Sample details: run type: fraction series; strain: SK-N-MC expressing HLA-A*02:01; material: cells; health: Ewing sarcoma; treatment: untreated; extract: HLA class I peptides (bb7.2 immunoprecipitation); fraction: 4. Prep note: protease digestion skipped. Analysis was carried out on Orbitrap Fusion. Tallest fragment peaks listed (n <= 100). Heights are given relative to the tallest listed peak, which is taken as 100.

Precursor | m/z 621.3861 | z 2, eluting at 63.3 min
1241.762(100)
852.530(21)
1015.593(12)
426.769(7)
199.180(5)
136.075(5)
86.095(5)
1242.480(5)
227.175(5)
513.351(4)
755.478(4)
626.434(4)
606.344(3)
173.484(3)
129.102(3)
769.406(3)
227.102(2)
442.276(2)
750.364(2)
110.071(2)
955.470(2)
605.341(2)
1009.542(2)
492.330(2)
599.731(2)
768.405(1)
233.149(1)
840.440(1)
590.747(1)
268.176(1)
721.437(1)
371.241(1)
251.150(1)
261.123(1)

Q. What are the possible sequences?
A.
1) ILYPEIPRKL: 0.99

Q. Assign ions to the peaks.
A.
1241.762 prec+
852.530 y7+
1015.593 y8+
426.769 y7++
199.180 a2+
136.075 imm. Y
86.095 imm. L/I
227.175 b2+
513.351 y4+
755.478 y6+
626.434 y5+
721.437 internal-PEIPRK

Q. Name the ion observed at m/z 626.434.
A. The annotation at m/z 626.434 is y5+, which stands for the last 5 residues (IPRKL), charge 1+.

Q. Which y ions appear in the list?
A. y4, y5, y6, y7 and y8.

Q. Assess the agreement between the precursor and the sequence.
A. The computed m/z is 621.3844; the error is therefore +2.7 ppm.